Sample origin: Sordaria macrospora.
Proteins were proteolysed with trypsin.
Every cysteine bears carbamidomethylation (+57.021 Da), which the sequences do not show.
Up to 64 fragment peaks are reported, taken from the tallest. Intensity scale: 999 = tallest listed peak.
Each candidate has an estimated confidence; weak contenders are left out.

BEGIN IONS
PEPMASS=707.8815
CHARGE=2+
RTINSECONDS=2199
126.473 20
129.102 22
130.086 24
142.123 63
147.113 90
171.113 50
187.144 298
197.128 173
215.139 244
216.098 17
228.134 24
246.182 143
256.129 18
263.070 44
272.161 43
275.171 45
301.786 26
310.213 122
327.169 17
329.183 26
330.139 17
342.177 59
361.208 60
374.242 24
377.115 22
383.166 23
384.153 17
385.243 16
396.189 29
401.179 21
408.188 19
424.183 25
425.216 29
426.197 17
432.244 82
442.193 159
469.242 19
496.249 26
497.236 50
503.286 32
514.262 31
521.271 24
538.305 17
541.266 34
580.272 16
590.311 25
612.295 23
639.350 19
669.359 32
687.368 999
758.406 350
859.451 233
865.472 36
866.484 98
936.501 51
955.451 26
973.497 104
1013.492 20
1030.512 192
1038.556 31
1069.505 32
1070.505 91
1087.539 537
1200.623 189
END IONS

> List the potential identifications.
LTLGGNTAPSAADVK [very strong, 99%]

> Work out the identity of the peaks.
y1 = 147.113, y2 = 246.182, y3 = 361.208, y4 = 432.244, y5 = 503.286, y6 = 590.311, y7 = 687.368, y8 = 758.406, y9 = 859.451, y10 = 973.497, y11 = 1030.512, y12 = 1087.539, y13 = 1200.623, b2 = 215.139, b4 = 385.243, y1-H2O = 129.102, y1-NH3 = 130.086, y7-H2O = 669.359, y11-NH3 = 1013.492, y12-NH3 = 1070.505, b2-H2O = 197.128, b3-H2O = 310.213, b7-H2O = 639.350, a2 = 187.144, int LG = 171.113, int NT = 216.098, int LGG = 228.134, int APS = 256.129, int TLG = 272.161, int APSA = 327.169, int TLGG = 329.183, int GGNT = 330.139, int LGGN = 342.177, int PSAAD = 442.193, int PSAADV = 541.266